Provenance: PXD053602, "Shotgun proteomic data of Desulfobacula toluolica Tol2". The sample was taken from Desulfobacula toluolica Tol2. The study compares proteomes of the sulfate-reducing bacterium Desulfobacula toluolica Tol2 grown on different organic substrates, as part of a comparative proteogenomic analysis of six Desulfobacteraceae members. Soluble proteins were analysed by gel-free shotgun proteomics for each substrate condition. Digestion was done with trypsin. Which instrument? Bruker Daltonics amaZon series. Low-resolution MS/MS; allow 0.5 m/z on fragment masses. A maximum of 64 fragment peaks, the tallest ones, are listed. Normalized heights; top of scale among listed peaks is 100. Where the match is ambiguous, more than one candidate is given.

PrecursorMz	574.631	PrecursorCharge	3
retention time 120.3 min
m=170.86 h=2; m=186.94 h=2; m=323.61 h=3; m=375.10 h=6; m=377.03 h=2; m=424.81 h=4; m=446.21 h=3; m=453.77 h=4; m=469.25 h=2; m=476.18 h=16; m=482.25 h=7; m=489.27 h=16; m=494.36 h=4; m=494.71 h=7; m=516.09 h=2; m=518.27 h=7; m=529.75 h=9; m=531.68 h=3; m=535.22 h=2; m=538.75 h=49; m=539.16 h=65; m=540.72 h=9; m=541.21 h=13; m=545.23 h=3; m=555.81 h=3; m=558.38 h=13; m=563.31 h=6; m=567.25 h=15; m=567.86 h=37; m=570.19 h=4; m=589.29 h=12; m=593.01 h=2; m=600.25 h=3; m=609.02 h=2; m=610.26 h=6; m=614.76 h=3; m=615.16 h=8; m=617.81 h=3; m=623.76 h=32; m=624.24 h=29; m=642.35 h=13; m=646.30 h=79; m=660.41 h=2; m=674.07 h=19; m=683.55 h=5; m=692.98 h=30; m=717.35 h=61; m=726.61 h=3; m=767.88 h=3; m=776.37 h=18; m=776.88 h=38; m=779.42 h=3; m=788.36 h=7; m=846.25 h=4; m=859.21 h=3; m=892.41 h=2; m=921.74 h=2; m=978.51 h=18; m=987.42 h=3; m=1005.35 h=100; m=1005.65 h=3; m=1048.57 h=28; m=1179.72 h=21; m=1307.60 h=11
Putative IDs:
* GLDEQVHLLAGITPMK [99%]
Molecular formula: C76H128N20O23S; Bond coverage: 12 of 15; Source protein: Methylenetetrahydrofolate reductase (metF4, K0N9S6); Location: 209-224; Neutral mass: 1720.871 Da
Peak labels:
m=170.86 h=2 <?>; m=186.94 h=2 <?>; m=323.61 h=3 <y6^2+>; m=375.10 h=6 <y3>; m=377.03 h=2 <?>; m=424.81 h=4 <?>; m=446.21 h=3 <?>; m=453.77 h=4 <?>; m=469.25 h=2 <?>; m=476.18 h=16 <y4>; m=482.25 h=7 <?>; m=489.27 h=16 <?>; m=494.36 h=4 <?>; m=494.71 h=7 <?>; m=516.09 h=2 <?>; m=518.27 h=7 <?>; m=529.75 h=9 <b10-18^2+>; m=531.68 h=3 <?>; m=535.22 h=2 <?>; m=538.75 h=49 <?>; m=539.16 h=65 <b10^2+>; m=540.72 h=9 <?>; m=541.21 h=13 <y10^2+>; m=545.23 h=3 <?>; m=555.81 h=3 <?>; m=558.38 h=13 <b11-18^2+>; m=563.31 h=6 <?>; m=567.25 h=15 <b11^2+>; m=567.86 h=37 <?>; m=570.19 h=4 <?>; m=589.29 h=12 <y5>; m=593.01 h=2 <?>; m=600.25 h=3 <?>; m=609.02 h=2 <?>; m=610.26 h=6 <?>; m=614.76 h=3 <?>; m=615.16 h=8 <?>; m=617.81 h=3 <?>; m=623.76 h=32 <b12^2+>; m=624.24 h=29 <?>; m=642.35 h=13 <b6>; m=646.30 h=79 <y6>; m=660.41 h=2 <?>; m=674.07 h=19 <b13^2+>; m=683.55 h=5 <?>; m=692.98 h=30 <?>; m=717.35 h=61 <y7>; m=726.61 h=3 <?>; m=767.88 h=3 <?>; m=776.37 h=18 <?>; m=776.88 h=38 <y14^2+>; m=779.42 h=3 <b7>; m=788.36 h=7 <b15^2+>; m=846.25 h=4 <?>; m=859.21 h=3 <?>; m=892.41 h=2 <b8>; m=921.74 h=2 <?>; m=978.51 h=18 <?>; m=987.42 h=3 <?>; m=1005.35 h=100 <b9>; m=1005.65 h=3 <?>; m=1048.57 h=28 <?>; m=1179.72 h=21 <y11>; m=1307.60 h=11 <y12>